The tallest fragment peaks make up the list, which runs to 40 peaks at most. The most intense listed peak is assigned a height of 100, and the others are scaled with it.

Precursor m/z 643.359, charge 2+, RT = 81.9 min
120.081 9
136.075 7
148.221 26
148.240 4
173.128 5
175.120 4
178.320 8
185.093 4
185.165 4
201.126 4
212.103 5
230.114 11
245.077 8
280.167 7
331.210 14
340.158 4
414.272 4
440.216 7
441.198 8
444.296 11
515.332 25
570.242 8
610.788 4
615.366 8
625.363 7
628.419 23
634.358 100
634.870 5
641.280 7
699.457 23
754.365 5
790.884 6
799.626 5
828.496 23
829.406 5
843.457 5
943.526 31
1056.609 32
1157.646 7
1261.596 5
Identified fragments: 175.120 [y1]; 212.103 [b2-H2O]; 230.114 [b2]; 245.077 [internal DE]; 331.210 [y3]; 440.216 [b4-H2O]; 441.198 [b4-NH3]; 444.296 [y4]; 515.332 [y5]; 570.242 [b5-NH3]; 628.419 [y6]; 634.358 [prec-H2O^2]; 641.280 [b6-NH3]; 699.457 [y7]; 754.365 [b7-NH3]; 828.496 [y8]; 943.526 [y9]; 1056.609 [y10]; 1157.646 [y11]
Possible identities: {"QTIDEAIALGVR": "99%"}
Modified residues: none; Formula: C55H96N16O19; Calculated monoisotopic mass: 1284.7038 Da; Share of listed intensity explained: 72%; Neutral mass: 1284.703 Da; Stretches of unproven order: G10-V11

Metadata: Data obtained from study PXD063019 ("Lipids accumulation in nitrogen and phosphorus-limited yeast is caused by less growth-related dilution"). The study's record names Yarrowia lipolytica and Rhodotorula toruloides. Experimental condition: strain: IFO0880; material: cells; method: label-free data-dependent acquisition, Orbitrap Fusion Lumos. The digesting enzyme was trypsin. Precursors were fragmented using HCD.